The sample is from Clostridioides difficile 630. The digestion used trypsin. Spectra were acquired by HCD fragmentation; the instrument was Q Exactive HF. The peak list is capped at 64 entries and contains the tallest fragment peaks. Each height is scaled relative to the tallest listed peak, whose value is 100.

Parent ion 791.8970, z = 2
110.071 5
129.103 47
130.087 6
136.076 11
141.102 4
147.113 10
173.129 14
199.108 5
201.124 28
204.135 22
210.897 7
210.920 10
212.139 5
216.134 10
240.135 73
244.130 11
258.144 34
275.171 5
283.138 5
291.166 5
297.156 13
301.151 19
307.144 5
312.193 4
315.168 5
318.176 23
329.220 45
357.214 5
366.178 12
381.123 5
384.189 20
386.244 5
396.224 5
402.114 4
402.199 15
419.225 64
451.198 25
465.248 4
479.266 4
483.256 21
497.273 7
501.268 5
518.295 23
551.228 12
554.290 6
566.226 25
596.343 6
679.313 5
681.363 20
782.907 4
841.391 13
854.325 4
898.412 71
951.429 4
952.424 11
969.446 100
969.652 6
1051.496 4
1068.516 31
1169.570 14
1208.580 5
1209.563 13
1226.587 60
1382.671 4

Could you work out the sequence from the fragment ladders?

The precursor ion at m/z 791.8970 carries charge 2+, so its neutral mass is 1581.779 Da.

y ladder from the C-terminus, baseline water + proton = 19.018:
y1 147.113: +128.095 = K
y2 204.135: +57.022 = G
y3 318.176: +114.041 = N
y4 419.225: +101.049 = T
y5 518.295: +99.070 = V
y6 681.363: +163.068 = Y
y7 841.391: +160.028 = C(+57.02)
y8 898.412: +57.021 = G
y9 969.446: +71.034 = A
y10 1068.516: +99.070 = V
y11 1169.570: +101.054 = T
y12 1226.587: +57.017 = G
y 1382.671: +156.084 = a gap, perhaps R, or G + V
Step from the final y ion to the whole peptide (MH+): 200.12 = a gap, perhaps L/I + S, or T + V

Series: b; read from: N-terminus; start: a proton (1.007):
b2 201.124: +200.117 = a gap, perhaps L/I + S, or T + V
b3 258.144: +57.020 = G
b4 357.214: +99.070 = V

That gives [200.117]GVGTVAGC[+57.0215]YVTNGK; these steps do not settle the rest.

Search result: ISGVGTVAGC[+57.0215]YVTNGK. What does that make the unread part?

IS weighs 200.116, for the gap of 200.117.
Peptide mass: 1581.782 Da (calculated).

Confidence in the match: 99%
Ion assignments: 147.113 [y1], 204.135 [y2], 318.176 [y3], 419.225 [y4], 518.295 [y5], 681.363 [y6], 841.391 [y7], 898.412 [y8], 969.446 [y9], 1068.516 [y10], 1169.570 [y11], 1226.587 [y12], 1382.671 [y14], 201.124 [b2], 258.144 [b3], 357.214 [b4], 129.103 [y1-18], 130.087 [y1-17], 301.151 [y3-17], 402.199 [y4-17], 501.268 [y5-17], 951.429 [y9-18], 952.424 [y9-17], 1051.496 [y10-17], 1208.580 [y12-18], 1209.563 [y12-17], 240.135 [b3-18], 396.224 [b5-18], 497.273 [b6-18], 596.343 [b7-18], 173.129 [a2], 329.220 [a4], 244.130 [int(SGV)], 297.156 [int(VTN-18)], 315.168 [int(VTN)], 381.123 [int(GC[+57.0215]Y)], 136.076 [imm(Y)]